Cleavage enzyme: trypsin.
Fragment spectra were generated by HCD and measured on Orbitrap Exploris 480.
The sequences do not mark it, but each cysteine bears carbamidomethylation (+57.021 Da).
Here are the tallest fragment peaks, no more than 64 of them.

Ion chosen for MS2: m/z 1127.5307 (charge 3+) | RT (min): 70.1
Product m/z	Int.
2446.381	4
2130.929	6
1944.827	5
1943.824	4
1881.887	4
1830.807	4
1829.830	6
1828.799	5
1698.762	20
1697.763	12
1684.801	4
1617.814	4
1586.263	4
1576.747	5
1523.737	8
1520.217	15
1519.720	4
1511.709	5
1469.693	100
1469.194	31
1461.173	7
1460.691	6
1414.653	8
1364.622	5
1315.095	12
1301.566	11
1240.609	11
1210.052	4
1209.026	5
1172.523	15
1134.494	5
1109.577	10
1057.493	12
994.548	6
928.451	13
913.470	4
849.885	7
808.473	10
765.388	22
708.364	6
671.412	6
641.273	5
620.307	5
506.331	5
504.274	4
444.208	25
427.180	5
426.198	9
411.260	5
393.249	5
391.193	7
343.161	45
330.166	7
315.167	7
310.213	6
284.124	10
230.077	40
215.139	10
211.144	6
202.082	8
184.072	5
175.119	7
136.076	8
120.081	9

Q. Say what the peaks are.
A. y25++ isotope 1469.693, b3+ 343.161, b2+ 230.077, y25++ 1469.194, b4+ 444.208, y7+ 765.388, y15+ isotope 1698.762, y10+ 1172.523, y8+ 928.451, y15+ 1697.763, y9+ 1057.493, y11+ 1301.566, int(PAD) 284.124, int(LT) 215.139, b4-H2O+ 426.198, immonium F 120.081, immonium Y 136.076, a2+ 202.082, y12+ 1414.653, y1+ 175.119, y3+ 391.193, a3+ 315.167, int(DLT) 330.166, y6+ 708.364, int(PLV) 310.213, int(PLVTIF) 671.412, int(PL) 211.144, y25-NH3++ 1460.691, y16+ 1828.799, y17+ isotope 1944.827, b4-NH3+ 427.180, int(PADLED) 641.273, int(TPLV) 411.260, y4+ 504.274, y26++ 1519.720, y17+ 1943.824

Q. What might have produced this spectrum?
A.
* NDLTPLVTIFHWDMPADLEDEYGGFLSER, probability 99%

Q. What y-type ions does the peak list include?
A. y1, y3, y4, y6, y7, y8, y9, y10, y11, y12, y15, y16, y17, y25 and y26.

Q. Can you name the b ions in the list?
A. b2, b3 and b4.